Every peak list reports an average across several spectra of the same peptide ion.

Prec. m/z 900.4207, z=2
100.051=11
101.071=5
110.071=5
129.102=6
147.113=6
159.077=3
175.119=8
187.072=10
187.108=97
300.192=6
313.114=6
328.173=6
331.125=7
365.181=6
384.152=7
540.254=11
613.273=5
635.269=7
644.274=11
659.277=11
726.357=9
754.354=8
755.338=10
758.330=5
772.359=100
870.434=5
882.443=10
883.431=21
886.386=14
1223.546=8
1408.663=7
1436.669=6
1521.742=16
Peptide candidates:
1) GGGRPDM(ox)AQAGGTDAAALPA (probable, 90%)
PTMs: oxidation on M7; Theoretical neutral mass: 1798.8268 Da; Explained intensity: 42%; Bond coverage: 7 of 19; Residues the ladder does not order: G1-R4, P5-D6, M7-A8, A10-D14, P19-A20
Fragment matches:
ion	m/z
immonium Q	101.071
y(2)+	187.108
y(3)+	300.192
b(4)+	328.173
internal-GGTD	331.125
b(6)+	540.254
b(14)-H2O++	635.269
b(14)++	644.274
b(8)+	758.330
b(9)+	886.386
b(14)-CH4SO+	1223.546
y(16)-CH4SO+	1408.663
b(17)-CH4SO+	1436.669

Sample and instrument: The sample is from Escherichia coli. Fragmented by HCD.